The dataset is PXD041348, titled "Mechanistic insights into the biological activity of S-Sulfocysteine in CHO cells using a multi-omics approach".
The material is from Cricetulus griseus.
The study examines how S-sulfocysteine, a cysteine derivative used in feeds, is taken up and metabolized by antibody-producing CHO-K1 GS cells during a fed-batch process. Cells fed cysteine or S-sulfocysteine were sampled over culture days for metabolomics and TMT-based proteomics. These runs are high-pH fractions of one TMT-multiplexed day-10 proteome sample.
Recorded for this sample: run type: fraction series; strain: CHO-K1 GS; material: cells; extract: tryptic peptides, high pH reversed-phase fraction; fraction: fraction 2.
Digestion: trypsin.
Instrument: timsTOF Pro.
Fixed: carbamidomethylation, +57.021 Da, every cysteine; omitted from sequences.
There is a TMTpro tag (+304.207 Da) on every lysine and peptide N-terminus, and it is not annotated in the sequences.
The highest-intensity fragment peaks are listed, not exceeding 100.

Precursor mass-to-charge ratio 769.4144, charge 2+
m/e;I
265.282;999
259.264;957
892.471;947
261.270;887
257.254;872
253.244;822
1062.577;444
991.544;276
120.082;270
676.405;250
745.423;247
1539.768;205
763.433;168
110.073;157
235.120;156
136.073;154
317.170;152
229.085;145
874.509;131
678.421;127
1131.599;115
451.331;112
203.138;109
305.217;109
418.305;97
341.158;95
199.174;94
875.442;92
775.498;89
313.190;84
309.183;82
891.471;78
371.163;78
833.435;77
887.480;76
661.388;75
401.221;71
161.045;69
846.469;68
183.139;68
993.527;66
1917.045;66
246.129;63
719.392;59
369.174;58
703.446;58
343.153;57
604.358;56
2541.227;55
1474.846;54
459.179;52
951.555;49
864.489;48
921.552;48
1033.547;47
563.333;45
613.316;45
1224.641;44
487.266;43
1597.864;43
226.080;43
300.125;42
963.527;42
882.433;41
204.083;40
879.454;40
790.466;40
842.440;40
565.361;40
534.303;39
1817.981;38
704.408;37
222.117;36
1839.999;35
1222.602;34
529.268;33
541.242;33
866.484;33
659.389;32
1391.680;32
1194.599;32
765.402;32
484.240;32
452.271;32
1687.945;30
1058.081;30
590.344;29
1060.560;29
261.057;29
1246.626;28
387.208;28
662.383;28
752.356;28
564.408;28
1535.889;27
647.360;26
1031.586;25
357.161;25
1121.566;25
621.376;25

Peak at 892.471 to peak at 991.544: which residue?
gap=99.073; residue=valine (V); residue mass=99.068

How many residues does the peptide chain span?
Residue count: 12.

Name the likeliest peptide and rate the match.
IGSNSEVACLLA, firm, 99%

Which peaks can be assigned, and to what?
203.138 is y2, 305.217 is cleaved tag, 387.208 is int(CLL), 418.305 is b1, 676.405 is b4, 745.423 is b5-18, 763.433 is b5, 875.442 is b6-17, 892.471 is b6, 991.544 is b7, 1062.577 is b8, 1222.602 is b9

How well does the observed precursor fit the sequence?
Calc. m/z 769.4144, error 0.0 ppm.

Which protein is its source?
Mannose-6-phosphate isomerase (Mpi, G3I837), residues 21 to 32.

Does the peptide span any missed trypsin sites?
Missed cleavages: none.